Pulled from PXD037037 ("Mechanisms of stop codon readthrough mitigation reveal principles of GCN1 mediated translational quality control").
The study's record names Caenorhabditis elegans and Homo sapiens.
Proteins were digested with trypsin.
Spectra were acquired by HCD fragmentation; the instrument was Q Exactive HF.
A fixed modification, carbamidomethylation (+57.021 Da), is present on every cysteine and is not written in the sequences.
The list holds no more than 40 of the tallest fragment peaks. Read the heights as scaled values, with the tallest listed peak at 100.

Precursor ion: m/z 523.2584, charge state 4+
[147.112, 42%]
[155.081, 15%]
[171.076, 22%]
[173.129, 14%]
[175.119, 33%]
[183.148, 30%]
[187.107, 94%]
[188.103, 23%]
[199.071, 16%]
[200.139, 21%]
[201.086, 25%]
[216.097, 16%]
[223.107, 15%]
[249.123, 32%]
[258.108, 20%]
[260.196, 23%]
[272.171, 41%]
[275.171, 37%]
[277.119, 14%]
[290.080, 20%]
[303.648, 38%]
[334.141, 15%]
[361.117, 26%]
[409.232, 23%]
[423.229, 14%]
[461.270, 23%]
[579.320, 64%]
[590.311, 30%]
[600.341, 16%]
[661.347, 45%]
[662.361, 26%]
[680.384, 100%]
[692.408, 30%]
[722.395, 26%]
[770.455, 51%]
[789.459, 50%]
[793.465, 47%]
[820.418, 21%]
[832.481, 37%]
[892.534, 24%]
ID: ERHVSIQEAESYAESVGAK, probability 0.90
PTMs: none; Monoisotopic mass: 2089.0076 Da; Source protein: Ras-related protein Rab-21 (RAB21, Q9UL25); Species: Homo sapiens; Observed mass: 2089.004 Da; Residues the ladder does not order: E1-I6, Q7-Y12, S15-V16, G17-A18
Fragment matches:
[147.112, 42%] = y1
[155.081, 15%] = unknown
[171.076, 22%] = unknown
[173.129, 14%] = unknown
[175.119, 33%] = unknown
[183.148, 30%] = unknown
[187.107, 94%] = unknown
[188.103, 23%] = unknown
[199.071, 16%] = unknown
[200.139, 21%] = y2-H2O
[201.086, 25%] = unknown
[216.097, 16%] = unknown
[223.107, 15%] = unknown
[249.123, 32%] = unknown
[258.108, 20%] = unknown
[260.196, 23%] = unknown
[272.171, 41%] = unknown
[275.171, 37%] = y3
[277.119, 14%] = unknown
[290.080, 20%] = unknown
[303.648, 38%] = unknown
[334.141, 15%] = unknown
[361.117, 26%] = unknown
[409.232, 23%] = unknown
[423.229, 14%] = unknown
[461.270, 23%] = y5
[579.320, 64%] = unknown
[590.311, 30%] = y6
[600.341, 16%] = unknown
[661.347, 45%] = y7
[662.361, 26%] = unknown
[680.384, 100%] = unknown
[692.408, 30%] = unknown
[722.395, 26%] = b6
[770.455, 51%] = unknown
[789.459, 50%] = unknown
[793.465, 47%] = unknown
[820.418, 21%] = unknown
[832.481, 37%] = unknown
[892.534, 24%] = unknown